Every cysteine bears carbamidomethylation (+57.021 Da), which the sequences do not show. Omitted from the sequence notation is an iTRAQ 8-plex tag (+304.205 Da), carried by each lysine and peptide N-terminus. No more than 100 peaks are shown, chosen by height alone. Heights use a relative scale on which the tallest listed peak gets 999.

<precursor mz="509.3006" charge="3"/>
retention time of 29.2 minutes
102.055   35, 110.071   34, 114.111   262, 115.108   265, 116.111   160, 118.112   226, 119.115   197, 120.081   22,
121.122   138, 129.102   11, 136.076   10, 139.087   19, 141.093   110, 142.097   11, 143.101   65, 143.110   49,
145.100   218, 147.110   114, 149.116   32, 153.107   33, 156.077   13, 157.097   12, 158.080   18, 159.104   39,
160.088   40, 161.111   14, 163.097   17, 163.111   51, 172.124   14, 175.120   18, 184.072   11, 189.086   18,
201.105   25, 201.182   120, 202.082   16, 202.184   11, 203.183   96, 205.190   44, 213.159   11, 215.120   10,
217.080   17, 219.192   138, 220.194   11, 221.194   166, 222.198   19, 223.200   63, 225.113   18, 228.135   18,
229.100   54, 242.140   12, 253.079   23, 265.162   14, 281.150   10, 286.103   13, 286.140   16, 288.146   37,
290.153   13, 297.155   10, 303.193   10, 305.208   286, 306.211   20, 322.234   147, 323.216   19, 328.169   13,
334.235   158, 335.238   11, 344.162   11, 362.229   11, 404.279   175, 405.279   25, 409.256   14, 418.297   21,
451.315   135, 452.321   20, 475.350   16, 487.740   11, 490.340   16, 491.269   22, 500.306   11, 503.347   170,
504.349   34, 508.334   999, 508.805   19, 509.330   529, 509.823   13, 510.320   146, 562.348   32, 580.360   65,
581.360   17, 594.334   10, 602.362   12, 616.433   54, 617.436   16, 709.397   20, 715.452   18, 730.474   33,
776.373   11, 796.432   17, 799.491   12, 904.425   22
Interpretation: VVLNSEEK (fairly confident, 90%)
Modified residues: only the fixed ones | Molecular formula: C53[13C]14H116N16[15N]2O21 | Mass error: -11.3 ppm | Explained intensity: 32% | Cleavages seen: 7 of 7 | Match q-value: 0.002 | Protein match: Neurexin-4 (C7M84_022468, A0A423U6L7) | Organism: Penaeus vannamei | Neutral mass: 1524.880 Da
Assignments: 451.315: y1 | 580.360: y2 | 709.397: y3 | 796.432: y4 | 404.279: b1 | 503.347: b2 | 616.433: b3 | 730.474: b4 | 562.348: y2-H2O | 799.491: b5-H2O | 475.350: a2 | 102.055: immonium E | 114.111: tag reporter | 115.108: tag reporter | 116.111: tag reporter | 118.112: tag reporter | 119.115: tag reporter | 121.122: tag reporter | 405.279: b1 13C | 452.321: y1 13C | 504.349: b2 13C | 581.360: y2 13C | 617.436: b3 13C

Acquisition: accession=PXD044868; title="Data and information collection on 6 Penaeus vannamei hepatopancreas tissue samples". organism=Penaeus vannamei. Proteins were proteolysed with trypsin. Spectra from Q Exactive HF.